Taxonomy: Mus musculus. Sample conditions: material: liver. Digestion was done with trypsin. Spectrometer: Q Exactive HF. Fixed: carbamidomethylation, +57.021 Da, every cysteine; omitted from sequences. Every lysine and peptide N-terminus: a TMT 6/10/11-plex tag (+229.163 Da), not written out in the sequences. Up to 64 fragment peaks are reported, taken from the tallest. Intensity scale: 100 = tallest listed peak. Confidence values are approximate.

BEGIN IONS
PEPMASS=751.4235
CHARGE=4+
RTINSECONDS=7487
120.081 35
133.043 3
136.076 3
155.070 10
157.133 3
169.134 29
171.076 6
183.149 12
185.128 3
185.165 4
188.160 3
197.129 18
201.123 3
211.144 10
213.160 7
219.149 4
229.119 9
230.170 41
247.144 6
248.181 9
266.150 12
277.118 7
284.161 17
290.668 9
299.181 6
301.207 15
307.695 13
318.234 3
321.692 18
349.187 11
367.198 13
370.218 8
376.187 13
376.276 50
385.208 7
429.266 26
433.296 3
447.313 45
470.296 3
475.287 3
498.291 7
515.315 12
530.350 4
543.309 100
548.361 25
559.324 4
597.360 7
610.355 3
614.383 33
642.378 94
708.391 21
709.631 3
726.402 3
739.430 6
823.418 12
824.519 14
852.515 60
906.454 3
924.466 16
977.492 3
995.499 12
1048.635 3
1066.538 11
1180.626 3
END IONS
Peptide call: AQNVPLPVSTLVEFVIAATDCTAK 99%
Molecular formula: C129[13C]8H226N30[15N]2O40S | Theoretical neutral mass: 3001.6564 Da | Bond coverage: 15 of 23 | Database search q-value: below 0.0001 | Protein: Alpha-2-HS-glycoprotein (Ahsg, P29699) | Residues: 188-211 | Neutral mass: 3001.665 Da | Residues the ladder does not order: P7-V8, S9-I16
Peak annotations:
- 543.309: b3
- 642.378: b4
- 852.515: b6
- 376.276: y1
- 447.313: y2
- 230.170: intact tag
- 120.081: imm F
- 614.383: a4
- 169.134: int VP-CO
- 429.266: b2
- 548.361: y3
- 708.391: y4
- 197.129: int VP
- 284.161: int PVS
- 924.466: y6
- 301.207: b1
- 824.519: a6
- 376.187: int VEF
- 823.418: y5
- 995.499: y7
- 266.150: int PVS-H2O
- 515.315: a3
- 183.149: int PL-CO
- 1066.538: y8
- 211.144: int PL
- 229.119: int VE
- 213.160: int LV
- 385.208: int PVST
- 277.118: int EF
- 498.291: int PVSTL
- 597.360: int PVSTLV
- 739.430: b5
- 247.144: int FV
- 219.149: int FV-CO
- 185.165: int LV-CO
- 530.350: y3-H2O
- 185.128: int IA
- 157.133: int IA-CO
- 201.123: int VE-CO
- 977.492: y7-H2O
- 1048.635: b8
- 133.043: imm C(cam)
- 906.454: y6-H2O